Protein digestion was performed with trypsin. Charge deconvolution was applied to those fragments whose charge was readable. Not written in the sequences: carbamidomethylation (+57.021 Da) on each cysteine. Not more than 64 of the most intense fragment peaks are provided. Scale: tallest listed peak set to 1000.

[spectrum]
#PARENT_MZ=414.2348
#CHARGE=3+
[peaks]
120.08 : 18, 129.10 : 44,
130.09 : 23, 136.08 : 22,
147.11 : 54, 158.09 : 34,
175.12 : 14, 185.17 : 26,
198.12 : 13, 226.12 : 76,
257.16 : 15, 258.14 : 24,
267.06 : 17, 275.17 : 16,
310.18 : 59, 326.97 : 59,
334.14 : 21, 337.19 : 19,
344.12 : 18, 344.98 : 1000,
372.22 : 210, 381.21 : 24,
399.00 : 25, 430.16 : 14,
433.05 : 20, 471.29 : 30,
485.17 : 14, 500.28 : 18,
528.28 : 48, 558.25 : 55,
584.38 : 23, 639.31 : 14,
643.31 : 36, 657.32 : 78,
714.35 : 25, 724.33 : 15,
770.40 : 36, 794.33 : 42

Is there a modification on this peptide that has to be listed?
No reportable modification.

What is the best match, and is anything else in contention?
KNEEGVLVPQK (confident)

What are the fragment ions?
* 129.10 = y1-H2O
* 130.09 = y1-NH3
* 147.11 = y1
* 226.12 = b2-NH3
* 257.16 = y2-H2O
* 258.14 = y2-NH3
* 275.17 = y2
* 372.22 = y3
* 430.16 = int. NEEG
* 471.29 = y4
* 558.25 = b5
* 584.38 = y5
* 639.31 = b6-H2O
* 657.32 = b6
* 770.40 = b7